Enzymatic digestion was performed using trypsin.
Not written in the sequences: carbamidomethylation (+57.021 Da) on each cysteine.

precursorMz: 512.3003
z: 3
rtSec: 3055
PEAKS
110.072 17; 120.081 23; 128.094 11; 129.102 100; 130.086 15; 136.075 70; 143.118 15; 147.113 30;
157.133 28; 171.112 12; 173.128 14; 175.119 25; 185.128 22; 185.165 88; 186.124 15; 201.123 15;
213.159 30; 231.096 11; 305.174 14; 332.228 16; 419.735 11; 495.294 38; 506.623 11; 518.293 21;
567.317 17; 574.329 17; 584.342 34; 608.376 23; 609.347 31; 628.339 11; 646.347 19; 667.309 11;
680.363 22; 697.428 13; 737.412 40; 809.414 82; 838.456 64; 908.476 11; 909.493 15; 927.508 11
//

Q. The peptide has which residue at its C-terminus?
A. Lysine, i.e. K.

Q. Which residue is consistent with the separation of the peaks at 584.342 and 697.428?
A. The distance between the peaks is 113.086, which fits the residue mass of leucine or isoleucine (L/I), 113.084.

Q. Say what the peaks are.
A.
y1 +K 147.113
y3 +GK 332.228
y4 +Y 495.294
y5 +L 608.376
y6 +E 737.412
y7 +T 838.456
y7++ 419.735
b5 584.342
b6 +L 697.428
b8 +TE 927.508
y1-H2O 129.102
y1-NH3 130.086
b5-NH3 567.317
b8-H2O 909.493
precursor-NH3+++ 506.623
Imm-Y 136.075

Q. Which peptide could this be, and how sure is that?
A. KVVEQLTELYGKK
Match confidence: secure, 99%
Lower-ranked matches: nothing close
Probable co-eluting peptide: IVYQELTR/2 at m/z 511.29, with y1 175.119, b2 213.159, y4 518.293, y5 646.347, y6 809.414, y7 908.476